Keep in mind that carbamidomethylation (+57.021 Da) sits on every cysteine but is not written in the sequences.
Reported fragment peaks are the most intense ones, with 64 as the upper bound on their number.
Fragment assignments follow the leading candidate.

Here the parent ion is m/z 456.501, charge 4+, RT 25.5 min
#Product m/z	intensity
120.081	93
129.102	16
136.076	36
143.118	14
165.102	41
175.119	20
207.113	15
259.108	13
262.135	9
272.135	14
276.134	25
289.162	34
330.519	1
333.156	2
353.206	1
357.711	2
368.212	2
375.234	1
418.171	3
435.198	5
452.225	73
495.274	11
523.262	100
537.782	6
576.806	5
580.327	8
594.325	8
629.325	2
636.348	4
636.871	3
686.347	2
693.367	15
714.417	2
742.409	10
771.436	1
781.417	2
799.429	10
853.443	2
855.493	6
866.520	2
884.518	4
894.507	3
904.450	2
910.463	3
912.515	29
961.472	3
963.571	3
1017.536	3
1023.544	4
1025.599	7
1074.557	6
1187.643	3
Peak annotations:
120.08 imm(F)
136.08 imm(Y)
175.12 y1
259.11 b2-NH3
262.14 y4 2+
272.14 y2-NH3
276.13 b2
289.16 y2
333.16 b3
435.20 y3-NH3
452.23 y3
523.26 y4
594.33 b11 2+
636.35 y5
693.37 y6
904.45 b8
1017.54 b9
1187.64 b11
Candidate: FQGGKKEELIGIAYNR
Confidence: high, 99%
Other possibilities: none found
Mods: none
Calculated monoisotopic mass: 1821.9737 Da
Intensity explained: 66%
Cleavages seen: 10 of 15
From protein: Fermitin family homolog 2 (FERMT2, Q96AC1)
Residues: 577-592
Measured neutral mass: 1821.975 Da

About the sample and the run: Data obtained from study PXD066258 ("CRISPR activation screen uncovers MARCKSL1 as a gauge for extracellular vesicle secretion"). Organism(s): Homo sapiens. Protease used: trypsin. Ion dissociation was performed by HCD.